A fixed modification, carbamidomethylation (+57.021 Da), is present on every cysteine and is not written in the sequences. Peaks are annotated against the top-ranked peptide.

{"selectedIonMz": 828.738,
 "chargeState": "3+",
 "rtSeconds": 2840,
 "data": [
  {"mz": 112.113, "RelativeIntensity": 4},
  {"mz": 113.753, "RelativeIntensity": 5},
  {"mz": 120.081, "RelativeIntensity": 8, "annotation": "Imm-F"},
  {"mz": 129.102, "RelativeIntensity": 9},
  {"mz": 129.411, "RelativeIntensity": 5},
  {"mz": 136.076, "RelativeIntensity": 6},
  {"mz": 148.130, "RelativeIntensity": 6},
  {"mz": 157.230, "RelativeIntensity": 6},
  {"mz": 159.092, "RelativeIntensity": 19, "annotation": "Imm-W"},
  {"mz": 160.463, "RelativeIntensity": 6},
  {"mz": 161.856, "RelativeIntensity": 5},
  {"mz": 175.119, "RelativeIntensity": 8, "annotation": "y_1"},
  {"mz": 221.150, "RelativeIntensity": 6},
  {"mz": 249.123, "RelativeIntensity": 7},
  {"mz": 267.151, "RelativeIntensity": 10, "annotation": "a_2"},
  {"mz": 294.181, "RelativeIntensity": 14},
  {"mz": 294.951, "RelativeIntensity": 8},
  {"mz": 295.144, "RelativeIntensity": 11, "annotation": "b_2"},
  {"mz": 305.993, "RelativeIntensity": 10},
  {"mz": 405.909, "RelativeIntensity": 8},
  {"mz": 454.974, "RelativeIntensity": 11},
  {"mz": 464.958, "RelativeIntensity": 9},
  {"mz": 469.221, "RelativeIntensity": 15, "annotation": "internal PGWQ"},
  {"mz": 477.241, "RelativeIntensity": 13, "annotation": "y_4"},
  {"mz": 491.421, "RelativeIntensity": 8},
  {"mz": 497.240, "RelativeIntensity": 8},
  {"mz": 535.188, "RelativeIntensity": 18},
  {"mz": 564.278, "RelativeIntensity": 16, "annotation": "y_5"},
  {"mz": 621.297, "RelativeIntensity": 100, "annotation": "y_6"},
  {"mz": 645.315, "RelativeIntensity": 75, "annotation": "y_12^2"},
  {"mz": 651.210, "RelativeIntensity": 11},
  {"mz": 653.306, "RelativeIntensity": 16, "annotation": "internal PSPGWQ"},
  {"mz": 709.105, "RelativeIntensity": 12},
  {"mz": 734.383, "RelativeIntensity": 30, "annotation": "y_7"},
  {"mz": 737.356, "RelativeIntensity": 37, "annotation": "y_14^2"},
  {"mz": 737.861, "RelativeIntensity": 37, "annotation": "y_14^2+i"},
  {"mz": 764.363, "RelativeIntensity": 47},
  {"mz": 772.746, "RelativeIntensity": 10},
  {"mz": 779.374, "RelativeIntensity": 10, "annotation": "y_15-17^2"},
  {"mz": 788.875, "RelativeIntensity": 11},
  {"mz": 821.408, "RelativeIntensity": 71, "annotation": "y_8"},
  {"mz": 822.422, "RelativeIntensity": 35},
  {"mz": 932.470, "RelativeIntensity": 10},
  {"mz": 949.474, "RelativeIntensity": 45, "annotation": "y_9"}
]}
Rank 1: FFAQSQSLTPSPGWQSLGSSQSR with an M+1 precursor
Conf.: fairly confident
Calculated mass: 2482.1877 Da; Matched intensity: 64%; Bond coverage: 10 of 22; Protein: Trinucleotide repeat-containing gene 6A protein (TNRC6A, Q8NDV7); Residues: 1859-1881; Protein's organism: Homo sapiens; Order not fixed by the main ion series: A3-T9, P10-S11, P12-W14, S20-S22

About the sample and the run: Sample origin: Homo sapiens. Peptides were generated by digestion with trypsin. Fragment ions were generated by HCD.